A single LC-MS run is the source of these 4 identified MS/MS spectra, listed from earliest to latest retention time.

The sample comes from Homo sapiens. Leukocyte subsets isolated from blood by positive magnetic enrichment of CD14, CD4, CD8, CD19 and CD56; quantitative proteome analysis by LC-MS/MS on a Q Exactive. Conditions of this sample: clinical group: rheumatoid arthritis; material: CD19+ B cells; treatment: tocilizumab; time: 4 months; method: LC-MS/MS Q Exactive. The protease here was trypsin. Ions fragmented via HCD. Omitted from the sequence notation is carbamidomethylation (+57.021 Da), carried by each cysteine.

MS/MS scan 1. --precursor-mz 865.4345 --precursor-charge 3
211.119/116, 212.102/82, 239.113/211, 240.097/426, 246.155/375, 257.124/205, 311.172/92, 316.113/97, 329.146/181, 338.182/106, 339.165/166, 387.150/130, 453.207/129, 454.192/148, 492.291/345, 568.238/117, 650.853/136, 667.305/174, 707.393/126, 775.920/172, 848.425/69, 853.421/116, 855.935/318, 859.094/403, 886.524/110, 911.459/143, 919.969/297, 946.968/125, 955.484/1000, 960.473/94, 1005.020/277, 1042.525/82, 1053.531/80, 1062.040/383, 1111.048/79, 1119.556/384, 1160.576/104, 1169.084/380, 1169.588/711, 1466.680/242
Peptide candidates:
1. QQVDNVAQCHIQLAQSLREEAR via the M+1 peak [0.90]
Fragment ions:
- 246.16: y2
- 650.85: y11(2+)
- 707.39: y12(2+)
- 775.92: y13(2+)
- 855.94: y14(2+)
- 919.97: y15(2+)
- 955.48: y16(2+)
- 1005.02: y17(2+)
- 1062.04: y18(2+)
- 1119.56: y19(2+)
- 1169.08: y20(2+)
- 257.12: b2
- 1042.53: y9-NH3
- 911.46: y15-NH3(2+)
- 946.97: y16-NH3(2+)
- 1053.53: y18-NH3(2+)
- 1111.05: y19-NH3(2+)
- 1160.58: y20-NH3(2+)
- 239.11: b2-H2O
- 240.10: b2-NH3
- 338.18: b3-H2O
- 339.17: b3-NH3
- 453.21: b4-H2O
- 454.19: b4-NH3
- 568.24: b5-NH3
- 667.31: b6-NH3
- 859.09: precursor-H2O(3+)
- 329.15: int(VDN)
- 492.29: int(HIQL)
- 1169.59: y20(2+)+i

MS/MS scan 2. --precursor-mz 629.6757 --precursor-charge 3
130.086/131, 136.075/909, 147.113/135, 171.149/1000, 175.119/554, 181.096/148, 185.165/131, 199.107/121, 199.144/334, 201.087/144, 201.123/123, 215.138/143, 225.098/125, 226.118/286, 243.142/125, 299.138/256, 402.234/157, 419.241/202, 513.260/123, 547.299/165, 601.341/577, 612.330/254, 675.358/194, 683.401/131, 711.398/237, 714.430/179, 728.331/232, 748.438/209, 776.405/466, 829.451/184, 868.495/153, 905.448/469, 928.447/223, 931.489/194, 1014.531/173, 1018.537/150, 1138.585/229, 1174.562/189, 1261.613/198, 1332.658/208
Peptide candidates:
1. VVLNKADQIETQQLMR via the M+1 peak [0.90]
Fragment ions:
- 175.12: y1
- 419.24: y3
- 547.30: y4
- 675.36: y5
- 776.41: y6
- 905.45: y7
- 1018.54: y8
- 1261.61: y10
- 1332.66: y11
- 199.14: b2
- 868.50: b8
- 171.15: a2
- 243.14: int(NK)

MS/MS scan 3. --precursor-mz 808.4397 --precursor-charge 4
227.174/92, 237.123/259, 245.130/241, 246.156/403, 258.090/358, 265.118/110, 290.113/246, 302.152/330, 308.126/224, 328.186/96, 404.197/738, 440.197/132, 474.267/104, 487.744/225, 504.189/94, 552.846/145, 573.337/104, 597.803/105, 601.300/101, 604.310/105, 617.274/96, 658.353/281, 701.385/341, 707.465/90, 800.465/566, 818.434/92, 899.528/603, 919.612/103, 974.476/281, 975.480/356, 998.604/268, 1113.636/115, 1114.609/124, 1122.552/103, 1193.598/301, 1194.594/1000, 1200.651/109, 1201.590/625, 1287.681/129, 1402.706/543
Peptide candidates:
1. (ac)-KGQSKRIWGELYKVIDSSDVVVQVLDAR [0.90]
Fragment ions:
- 246.16: y2
- 474.27: y4
- 573.34: y5
- 701.39: y6
- 800.47: y7
- 899.53: y8
- 998.60: y9
- 1113.64: y10
- 1200.65: y11
- 1287.68: y12
- 1402.71: y13
- 328.19: int(VID)

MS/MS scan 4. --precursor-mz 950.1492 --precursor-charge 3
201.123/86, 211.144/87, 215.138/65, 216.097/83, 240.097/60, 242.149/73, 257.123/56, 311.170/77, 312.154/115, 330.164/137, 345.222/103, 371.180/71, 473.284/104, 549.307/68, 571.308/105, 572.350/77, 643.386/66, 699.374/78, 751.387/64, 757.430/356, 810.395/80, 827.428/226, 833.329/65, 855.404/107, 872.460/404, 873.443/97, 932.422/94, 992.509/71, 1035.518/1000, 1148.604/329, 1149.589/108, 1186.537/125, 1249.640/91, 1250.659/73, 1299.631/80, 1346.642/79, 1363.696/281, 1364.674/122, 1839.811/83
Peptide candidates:
1. VTELQQQPLCTSVNTIYDNAVQGLR via the M+1 peak [0.90]
Fragment ions:
- 345.22: y3
- 473.28: y4
- 572.35: y5
- 643.39: y6
- 757.43: y7
- 872.46: y8
- 1035.52: y9
- 1148.60: y10
- 1249.64: y11
- 1363.70: y12
- 201.12: b2
- 330.16: b3
- 571.31: b5
- 699.37: b6
- 827.43: b7
- 312.15: b3-H2O
- 810.40: b7-NH3
- 211.14: int(PL)
- 215.14: int(TI)
- 216.10: int(NT)
- 242.15: int(LQ)
- 257.12: int(QQ)